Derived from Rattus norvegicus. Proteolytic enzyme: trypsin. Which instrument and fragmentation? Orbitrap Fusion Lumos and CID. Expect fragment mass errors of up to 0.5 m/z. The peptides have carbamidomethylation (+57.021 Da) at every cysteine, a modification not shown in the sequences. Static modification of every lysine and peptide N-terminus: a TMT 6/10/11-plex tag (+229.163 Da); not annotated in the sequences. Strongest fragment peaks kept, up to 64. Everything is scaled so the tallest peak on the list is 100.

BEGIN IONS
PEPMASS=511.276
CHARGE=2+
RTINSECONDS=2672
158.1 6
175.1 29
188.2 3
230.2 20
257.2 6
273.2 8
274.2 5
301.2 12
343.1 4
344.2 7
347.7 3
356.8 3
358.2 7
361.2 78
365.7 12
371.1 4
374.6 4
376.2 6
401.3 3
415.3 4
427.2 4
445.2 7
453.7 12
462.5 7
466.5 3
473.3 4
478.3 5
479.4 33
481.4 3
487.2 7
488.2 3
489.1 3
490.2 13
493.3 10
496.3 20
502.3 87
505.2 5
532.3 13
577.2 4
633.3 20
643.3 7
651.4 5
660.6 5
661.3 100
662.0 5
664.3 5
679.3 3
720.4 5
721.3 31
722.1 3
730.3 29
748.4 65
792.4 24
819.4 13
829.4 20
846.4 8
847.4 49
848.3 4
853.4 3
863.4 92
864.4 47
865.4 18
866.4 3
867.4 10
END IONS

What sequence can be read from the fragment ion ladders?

Charge 2+ and m/z 511.276 put the neutral mass of the precursor at 1020.537 Da.

For the y series, read from the C-terminus and start from water plus a proton (19.018):
y1 175.1: +156.1 = R
y2 274.2: +99.1 = V
y3 361.2: +87.0 = S
y4 490.2: +129.0 = E
y6 664.3: +174.1 = a gap consistent with S + S
y7 721.3: +57.0 = G
Last y ion to MH+: 300.2 = A with the terminal +229.16

Beginning at a proton (1.007), read the b ions from the N-terminus:
b1 301.2: +300.2 = A with the terminal +229.16
b2 358.2: +57.0 = G
b3 445.2: +87.0 = S
b4 532.3: +87.1 = S
b5 661.3: +129.0 = E
b6 748.4: +87.1 = S
b7 847.4: +99.0 = V
Delta (MH+ - H2O - last b): 156.1 = R

Result: AGSSESVR, 1020.540 Da (calculated).

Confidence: secure
Fragment assignments: b5 (661.3), p-H2O++ (502.3), y3 (361.2), b6 (748.4), b7 (847.4), y7 (721.3), b6-H2O (730.3), y1 (175.1), b7-H2O (829.4), a7 (819.4), y4 (490.2), b4 (532.3), b1 (301.2), a1 (273.2), b3 (445.2), y3-NH3 (344.2), b5-H2O (643.3), b2 (358.2), y1-NH3 (158.1), y2-NH3 (257.2), y6 (664.3), y2 (274.2), a6 (720.4), b3-H2O (427.2), y4-NH3 (473.3), b7 M+1 (848.3), y3-H2O (343.1)